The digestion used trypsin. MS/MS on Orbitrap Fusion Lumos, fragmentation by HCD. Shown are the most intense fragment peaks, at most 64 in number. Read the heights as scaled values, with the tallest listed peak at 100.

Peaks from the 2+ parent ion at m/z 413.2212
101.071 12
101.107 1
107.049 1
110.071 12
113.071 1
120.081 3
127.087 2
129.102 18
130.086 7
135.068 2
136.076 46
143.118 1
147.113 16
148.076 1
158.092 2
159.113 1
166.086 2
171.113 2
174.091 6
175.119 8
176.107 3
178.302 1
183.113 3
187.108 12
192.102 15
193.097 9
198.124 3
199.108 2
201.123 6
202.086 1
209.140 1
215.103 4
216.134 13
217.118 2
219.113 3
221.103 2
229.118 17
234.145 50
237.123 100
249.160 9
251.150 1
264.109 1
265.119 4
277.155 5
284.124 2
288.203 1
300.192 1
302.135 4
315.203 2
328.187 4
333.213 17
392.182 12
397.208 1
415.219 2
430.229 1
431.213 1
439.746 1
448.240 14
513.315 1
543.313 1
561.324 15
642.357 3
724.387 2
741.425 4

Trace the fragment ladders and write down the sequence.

The precursor, m/z 413.2212 with charge state 2+, has neutral mass 824.428 Da.

y series, C-terminal end first, starting from the mass of water plus a proton (19.018):
y1 147.113: +128.095 = K
y2 234.145: +87.032 = S
y3 333.213: +99.068 = V
y4 448.240: +115.027 = D
y5 561.324: +113.084 = L/I
y6 724.387: +163.063 = Y
Intact peptide (MH+) less the final y ion: 101.05 = T

Peptide match TYLDVSK; calc. mass 824.428 Da. The steps do not tell L from I, so the letters chosen there are not shown by the ladders.

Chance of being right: 99%
Labelled peaks: 101.107 immonium K, 129.102 y1-H2O, 130.086 y1-NH3, 136.076 immonium Y, 147.113 y1, 159.113 internal-VS-CO, 187.108 internal-VS, 201.123 internal-LD-CO, 215.103 internal-DV, 216.134 y2-H2O, 217.118 y2-NH3, 229.118 internal-LD, 234.145 y2, 237.123 a2, 249.160 internal-YL-CO, 265.119 b2, 277.155 internal-YL, 284.124 internal-DVS-H2O, 302.135 internal-DVS, 315.203 y3-H2O, 328.187 internal-LDV, 333.213 y3, 392.182 internal-YLD, 415.219 internal-LDVS, 430.229 y4-H2O, 431.213 y4-NH3, 448.240 y4, 543.313 y5-H2O, 561.324 y5, 724.387 y6